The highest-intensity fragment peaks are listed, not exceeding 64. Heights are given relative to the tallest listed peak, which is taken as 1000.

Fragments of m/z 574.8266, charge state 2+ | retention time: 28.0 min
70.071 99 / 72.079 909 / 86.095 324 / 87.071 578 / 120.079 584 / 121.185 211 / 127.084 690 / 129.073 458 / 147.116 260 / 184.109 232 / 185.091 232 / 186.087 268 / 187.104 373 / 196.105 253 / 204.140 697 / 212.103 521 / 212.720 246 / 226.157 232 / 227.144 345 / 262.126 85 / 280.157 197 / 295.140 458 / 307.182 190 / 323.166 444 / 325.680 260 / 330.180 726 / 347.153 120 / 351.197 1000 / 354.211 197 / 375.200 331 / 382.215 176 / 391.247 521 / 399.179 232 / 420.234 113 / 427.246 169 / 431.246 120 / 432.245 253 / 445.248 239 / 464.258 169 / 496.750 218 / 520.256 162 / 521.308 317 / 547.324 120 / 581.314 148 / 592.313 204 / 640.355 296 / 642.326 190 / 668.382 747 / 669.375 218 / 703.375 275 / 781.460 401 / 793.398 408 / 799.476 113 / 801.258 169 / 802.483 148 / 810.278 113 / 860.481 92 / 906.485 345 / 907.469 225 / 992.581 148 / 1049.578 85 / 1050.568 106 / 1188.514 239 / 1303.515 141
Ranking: {"VGPNLFGIFGK": "99%"}
Explained intensity: 40%; Protein match: Cytochrome c, testis-specific-like (724543, A0A7M7FYZ8); Protein positions: 29-39; Observed mass: 1147.639 Da
Labelled peaks: y1 = 147.116, y2 = 204.140, y3 = 351.197, y5 = 521.308, y6 = 668.382, y7 = 781.460, y7++ = 391.247, y9 = 992.581, y10 = 1049.578, y2-NH3 = 187.104, b5-NH3 = 464.258, a3 = 226.157, internal-NLF = 375.200, internal-GPNL = 382.215, V immonium = 72.079, L/I immonium = 86.095, F immonium = 120.079, y6 isotope = 669.375, y10 isotope = 1050.568

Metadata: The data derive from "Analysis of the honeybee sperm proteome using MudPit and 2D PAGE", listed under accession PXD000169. Sampled organism(s): Apis mellifera. Semen from mature males pooled, sperm pelleted by repeated centrifugation in Hayes solution; trypsin digestion; MudPIT: strong cation exchange then C18 reverse-phase HPLC on Agilent QTOF; 2D PAGE spots on C18 with Agilent ion trap. Sample conditions: material: sperm; time: adult male, 2-3 weeks after emergence; method: MudPIT, strong cation exchange then C18, Agilent QTOF. Protease: trypsin.